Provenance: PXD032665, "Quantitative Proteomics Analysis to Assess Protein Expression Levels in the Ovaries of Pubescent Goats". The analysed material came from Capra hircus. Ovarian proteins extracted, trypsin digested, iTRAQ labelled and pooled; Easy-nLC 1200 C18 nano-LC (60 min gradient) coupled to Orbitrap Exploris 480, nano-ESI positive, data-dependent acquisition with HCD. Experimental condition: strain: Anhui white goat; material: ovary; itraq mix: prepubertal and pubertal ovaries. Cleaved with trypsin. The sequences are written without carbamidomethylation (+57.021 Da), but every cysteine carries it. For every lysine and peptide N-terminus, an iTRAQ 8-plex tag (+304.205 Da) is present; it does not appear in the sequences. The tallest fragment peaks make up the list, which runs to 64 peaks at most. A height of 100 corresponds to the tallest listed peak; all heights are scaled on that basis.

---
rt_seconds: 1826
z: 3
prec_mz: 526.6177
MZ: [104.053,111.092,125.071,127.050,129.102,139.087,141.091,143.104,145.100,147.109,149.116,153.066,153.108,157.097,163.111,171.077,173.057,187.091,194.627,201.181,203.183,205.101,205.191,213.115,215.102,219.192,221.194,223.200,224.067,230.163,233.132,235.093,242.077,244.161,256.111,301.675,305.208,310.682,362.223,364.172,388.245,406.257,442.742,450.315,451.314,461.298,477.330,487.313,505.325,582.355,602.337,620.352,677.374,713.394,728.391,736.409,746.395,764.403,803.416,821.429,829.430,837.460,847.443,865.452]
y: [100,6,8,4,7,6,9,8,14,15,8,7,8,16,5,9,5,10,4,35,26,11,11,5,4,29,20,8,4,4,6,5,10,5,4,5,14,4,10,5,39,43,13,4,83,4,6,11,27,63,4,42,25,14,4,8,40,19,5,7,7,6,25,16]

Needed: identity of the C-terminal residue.
The residue is lysine (K).

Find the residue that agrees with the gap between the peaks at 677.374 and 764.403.
It works out to 87.029, which fits serine (S) (residue mass 87.032).

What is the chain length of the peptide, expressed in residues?
The peptide has 9 residues.

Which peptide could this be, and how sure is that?
TVDGSTMMK 0.99

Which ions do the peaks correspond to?
  104.053 M immonium
  451.314 y(1)
  582.355 y(2)
  406.257 b(1)
  620.352 b(3)
  746.395 b(5)-18
  505.325 b(2)
  677.374 b(4)
  847.443 b(6)-18
  764.403 b(5)
  865.452 b(6)
  713.394 y(3)
  305.208 cleaved tag
  487.313 b(2)-18
  736.409 a(5)
  837.460 a(6)
  477.330 a(2)
  215.102 internal-VD
  602.337 b(3)-18

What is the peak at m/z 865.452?
The annotation at m/z 865.452 is b(6), which stands for the first 6 residues (TVDGST), charge 1+.

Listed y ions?
y1, y2 and y3.

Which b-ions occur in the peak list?
b1, b2, b3, b4, b5 and b6.

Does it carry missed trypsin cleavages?
Missed sites: 0.